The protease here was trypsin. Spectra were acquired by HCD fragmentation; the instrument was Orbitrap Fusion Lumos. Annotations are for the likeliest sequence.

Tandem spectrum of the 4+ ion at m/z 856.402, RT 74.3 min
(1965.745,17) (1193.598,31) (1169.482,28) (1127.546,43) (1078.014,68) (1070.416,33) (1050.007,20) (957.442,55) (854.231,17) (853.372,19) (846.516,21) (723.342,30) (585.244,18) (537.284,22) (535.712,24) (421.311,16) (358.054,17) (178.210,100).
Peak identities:
- 537.284: y4
- 1193.598: y10
- 723.342: y12++ +HD
- 957.442: y16++
- 1078.014: y19++ +GAL
- 1127.546: y20++ +V
- 853.372: b8
- 1070.416: b10 +C(+57.02)G
- 535.712: b10++
- 1169.482: b11 +V
- 585.244: b11++
ID: DAHPMAVMC(+57.02)GVVGALSAFYHDSLDINNPQHR (probable, 90%)
Mods: carbamidomethylation on C9
Formula: C147H224N44O45S3
Theoretical neutral mass: 3421.5754 Da
Matched intensity: 64%
Bonds covered: 8 of 30
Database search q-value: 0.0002
Stretches of unproven order: D1-M8, C9-G10, G13-L15, S16-Y19, H20-D21, S22-N27, P28-R31